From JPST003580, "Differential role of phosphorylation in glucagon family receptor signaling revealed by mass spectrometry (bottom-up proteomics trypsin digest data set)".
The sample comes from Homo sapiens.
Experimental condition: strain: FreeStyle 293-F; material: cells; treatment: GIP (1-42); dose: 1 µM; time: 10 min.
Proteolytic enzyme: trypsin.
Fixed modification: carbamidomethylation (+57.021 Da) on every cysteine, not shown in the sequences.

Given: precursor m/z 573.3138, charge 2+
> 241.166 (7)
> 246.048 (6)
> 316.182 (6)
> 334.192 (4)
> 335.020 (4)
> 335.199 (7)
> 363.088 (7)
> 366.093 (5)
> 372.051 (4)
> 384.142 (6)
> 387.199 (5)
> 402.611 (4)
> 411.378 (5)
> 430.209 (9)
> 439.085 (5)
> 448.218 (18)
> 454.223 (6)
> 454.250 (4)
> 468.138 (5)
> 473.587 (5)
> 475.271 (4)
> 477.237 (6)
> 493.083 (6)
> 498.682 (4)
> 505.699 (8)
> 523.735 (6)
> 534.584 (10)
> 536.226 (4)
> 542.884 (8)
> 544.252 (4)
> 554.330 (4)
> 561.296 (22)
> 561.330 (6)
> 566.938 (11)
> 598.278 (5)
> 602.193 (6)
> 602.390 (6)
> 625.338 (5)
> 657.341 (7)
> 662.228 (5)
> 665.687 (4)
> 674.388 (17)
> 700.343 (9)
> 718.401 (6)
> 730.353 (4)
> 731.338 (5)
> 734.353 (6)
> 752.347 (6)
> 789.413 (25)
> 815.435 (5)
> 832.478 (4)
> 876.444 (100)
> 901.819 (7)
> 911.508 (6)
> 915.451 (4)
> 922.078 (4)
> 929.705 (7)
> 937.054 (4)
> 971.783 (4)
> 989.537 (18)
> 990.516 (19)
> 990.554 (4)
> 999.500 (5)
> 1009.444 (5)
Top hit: GVISDILDWK
How sure: near certain, 99%
Not ruled out: none in contention
Modified residues: none
Molecular formula: C53H84N12O16
Monoisotopic mass: 1144.6128 Da
Mass error: +0.2 ppm
Protein: Acetyl-CoA carboxylase 1 (ACACA, Q13085)
Position in protein: 2200-2209
Measured neutral mass: 1144.613 Da
Order not fixed by the main ion series: G1-V2, D8-W9
Peak labels: 430.209 [y3-H2O]; 448.218 [y3]; 454.223 [b5-H2O]; 561.296 [y4]; 674.388 [y5]; 789.413 [y6]; 876.444 [y7]; 989.537 [y8]; 999.500 [b9]